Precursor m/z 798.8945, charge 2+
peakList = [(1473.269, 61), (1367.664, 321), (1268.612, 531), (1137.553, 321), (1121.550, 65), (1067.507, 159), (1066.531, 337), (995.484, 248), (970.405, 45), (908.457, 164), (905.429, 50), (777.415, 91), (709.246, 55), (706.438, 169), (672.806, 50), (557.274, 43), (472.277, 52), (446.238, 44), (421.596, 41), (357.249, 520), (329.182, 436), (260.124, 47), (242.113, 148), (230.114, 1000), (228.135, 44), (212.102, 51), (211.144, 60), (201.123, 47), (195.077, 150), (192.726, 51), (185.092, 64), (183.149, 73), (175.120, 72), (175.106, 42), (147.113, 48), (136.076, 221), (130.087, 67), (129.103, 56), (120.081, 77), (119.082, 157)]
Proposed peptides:
1. TQVMAASMSAFDPLK, 0.99
Chemical formula: C69H113N17O22S2
Explained intensity: 72%
Backbone bonds with an ion: 10 of 14
Organism: Homo sapiens
Peaks accounted for: immonium F 120.081 | y1-H2O 129.103 | y1-NH3 130.087 | y1 147.113 | int PL-CO 183.149 | int PL 211.144 | b2-H2O 212.102 | int QV 228.135 | b2 230.114 | b3 329.182 | y3 357.249 | y4 472.277 | y7 777.415 | y8 908.457 | y9 995.484 | y10 1066.531 | y11 1137.553 | y12 1268.612 | y13 1367.664

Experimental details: This one is from Homo sapiens. How were the ions fragmented? By HCD.